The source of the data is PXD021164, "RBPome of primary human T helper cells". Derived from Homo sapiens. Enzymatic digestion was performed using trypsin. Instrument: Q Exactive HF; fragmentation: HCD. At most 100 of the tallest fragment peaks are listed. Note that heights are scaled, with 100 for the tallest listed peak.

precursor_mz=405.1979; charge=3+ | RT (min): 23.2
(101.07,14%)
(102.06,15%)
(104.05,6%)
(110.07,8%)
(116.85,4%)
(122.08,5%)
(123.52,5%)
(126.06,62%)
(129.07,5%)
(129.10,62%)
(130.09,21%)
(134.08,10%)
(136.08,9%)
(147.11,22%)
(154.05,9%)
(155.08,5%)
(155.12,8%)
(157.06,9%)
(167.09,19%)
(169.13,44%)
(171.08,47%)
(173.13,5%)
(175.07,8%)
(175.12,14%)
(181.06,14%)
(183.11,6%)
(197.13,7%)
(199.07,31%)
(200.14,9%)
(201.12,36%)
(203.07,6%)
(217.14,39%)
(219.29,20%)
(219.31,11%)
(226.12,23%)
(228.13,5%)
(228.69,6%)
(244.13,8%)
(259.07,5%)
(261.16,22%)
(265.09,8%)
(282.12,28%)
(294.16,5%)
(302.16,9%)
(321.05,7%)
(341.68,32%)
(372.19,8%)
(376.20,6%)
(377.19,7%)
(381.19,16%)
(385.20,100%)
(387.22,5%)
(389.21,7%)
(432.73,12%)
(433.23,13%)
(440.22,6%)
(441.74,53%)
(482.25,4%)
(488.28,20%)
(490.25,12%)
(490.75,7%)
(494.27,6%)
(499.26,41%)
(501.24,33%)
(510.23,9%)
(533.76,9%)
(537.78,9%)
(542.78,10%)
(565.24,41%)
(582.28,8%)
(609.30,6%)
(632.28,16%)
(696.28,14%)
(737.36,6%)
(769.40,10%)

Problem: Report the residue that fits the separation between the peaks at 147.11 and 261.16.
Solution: Difference 114.05, in line with asparagine (N) (residue mass 114.04).

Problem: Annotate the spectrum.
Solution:
147.11  y1
261.16  y2
389.21  y3
488.28  y4
341.68  y5++
769.40  y6
385.20  y6++
441.74  y7++
499.26  y8++
542.78  y9++
129.10  y1-H2O
130.09  y1-NH3
244.13  y2-NH3
372.19  y3-NH3
376.20  y6-H2O++
433.23  y7-NH3++
490.25  y8-H2O++
490.75  y8-NH3++
533.76  y9-H2O++
199.07  b2-H2O
102.06  a1
381.19  SH(cam)V internal
494.27  LSH(cam)V internal
510.23  DLSH(cam) internal
101.07  immonium Q
110.07  immonium H

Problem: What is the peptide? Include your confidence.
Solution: ESDLSH(cam)VQNK (very likely, 90%)